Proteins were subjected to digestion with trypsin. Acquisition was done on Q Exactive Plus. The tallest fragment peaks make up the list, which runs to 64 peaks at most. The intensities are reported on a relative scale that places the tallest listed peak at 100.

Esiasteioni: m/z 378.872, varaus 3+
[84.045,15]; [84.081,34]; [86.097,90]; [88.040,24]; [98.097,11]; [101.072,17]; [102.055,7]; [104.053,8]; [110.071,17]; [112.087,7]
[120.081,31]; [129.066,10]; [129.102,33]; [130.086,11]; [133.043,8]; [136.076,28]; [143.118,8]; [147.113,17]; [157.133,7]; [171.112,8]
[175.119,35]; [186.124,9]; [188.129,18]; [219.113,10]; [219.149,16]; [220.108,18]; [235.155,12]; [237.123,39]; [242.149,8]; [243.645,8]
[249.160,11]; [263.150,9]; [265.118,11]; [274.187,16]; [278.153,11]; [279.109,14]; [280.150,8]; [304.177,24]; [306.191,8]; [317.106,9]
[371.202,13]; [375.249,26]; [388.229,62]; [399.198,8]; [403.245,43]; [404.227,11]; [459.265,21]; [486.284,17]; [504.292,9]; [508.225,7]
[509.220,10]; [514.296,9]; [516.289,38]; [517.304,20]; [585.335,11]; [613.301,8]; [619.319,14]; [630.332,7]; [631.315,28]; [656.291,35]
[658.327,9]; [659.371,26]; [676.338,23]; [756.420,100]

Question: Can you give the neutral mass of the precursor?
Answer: Multiplying (m/z − 1.00728) by 3 gives a neutral mass of 1133.594 Da.

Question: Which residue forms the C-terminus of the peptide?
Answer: The residue is arginine (R).

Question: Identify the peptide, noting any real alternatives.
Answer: RFVTDGANVR
Conf.: almost certain, 99%

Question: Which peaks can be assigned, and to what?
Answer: 88.040 is imm. D, 112.087 is imm. R-NH3, 120.081 is imm. F, 175.119 is y1, 243.645 is b4-H2O++, 274.187 is y2, 304.177 is b2, 371.202 is y3-NH3, 375.249 is a3, 388.229 is y3, 403.245 is b3, 459.265 is y4, 486.284 is b4-H2O, 504.292 is b4, 516.289 is y5, 613.301 is y6-H2O, 619.319 is b5, 631.315 is y6, 658.327 is b6-H2O, 676.338 is b6

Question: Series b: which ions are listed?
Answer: b2, b3, b4, b5 and b6.

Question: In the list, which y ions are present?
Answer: y1, y2, y3, y4, y5 and y6.

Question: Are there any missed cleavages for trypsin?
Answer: 1 missed: after R1.